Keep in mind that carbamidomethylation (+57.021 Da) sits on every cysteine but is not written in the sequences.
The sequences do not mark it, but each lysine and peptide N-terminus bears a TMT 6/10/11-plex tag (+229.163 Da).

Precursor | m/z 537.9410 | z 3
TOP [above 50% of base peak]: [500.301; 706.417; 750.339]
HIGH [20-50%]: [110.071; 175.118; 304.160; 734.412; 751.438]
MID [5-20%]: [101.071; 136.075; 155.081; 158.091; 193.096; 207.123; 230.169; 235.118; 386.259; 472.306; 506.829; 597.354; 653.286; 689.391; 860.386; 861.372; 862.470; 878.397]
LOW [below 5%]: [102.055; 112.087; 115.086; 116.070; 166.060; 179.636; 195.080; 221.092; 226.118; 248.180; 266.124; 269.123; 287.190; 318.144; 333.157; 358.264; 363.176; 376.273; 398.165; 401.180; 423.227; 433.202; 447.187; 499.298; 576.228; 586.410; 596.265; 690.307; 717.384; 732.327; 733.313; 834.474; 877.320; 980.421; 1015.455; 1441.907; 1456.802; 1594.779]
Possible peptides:
- GVNPHQPGYEER: confident
Modifications: only the fixed ones
Precursor error: +0.5 ppm
Explained intensity: 84%
Cleavages seen: 11 of 11
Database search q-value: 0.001
Observed mass: 1610.801 Da
Termini: one end was not made by the enzyme
Residues the ladder does not order: none
Marked peaks:
175.118 → y1
304.160 → y2
433.202 → y3
596.265 → y4
653.286 → y5
750.339 → y6
878.397 → y7
1015.455 → y8
287.190 → b1
386.259 → b2
500.301 → b3
597.354 → b4
734.412 → b5
862.470 → b6
158.091 → y1-NH3
318.144 → y5-H2O(2+)
732.327 → y6-H2O
733.313 → y6-NH3
860.386 → y7-H2O
861.372 → y7-NH3
717.384 → b5-NH3
423.227 → b6-NH3(2+)
358.264 → a2
472.306 → a3
706.417 → a5
834.474 → a6
155.081 → internal PG
193.096 → internal GY-CO
207.123 → internal PH-CO
221.092 → internal GY
226.118 → internal QP
235.118 → internal PH
266.124 → internal HQ
363.176 → internal PHQ
447.187 → internal PGYE
576.228 → internal PGYEE
101.071 → immonium Q
102.055 → immonium E
110.071 → immonium H
112.087 → immonium R-NH3
136.075 → immonium Y
230.169 → whole tag

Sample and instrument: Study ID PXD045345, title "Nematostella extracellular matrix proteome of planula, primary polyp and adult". The sample was prepared from Nematostella vectensis. Sample conditions: material: decellularized mesoglea (extracellular matrix). The digestion used trypsin. For these measurements the instrument was Q Exactive.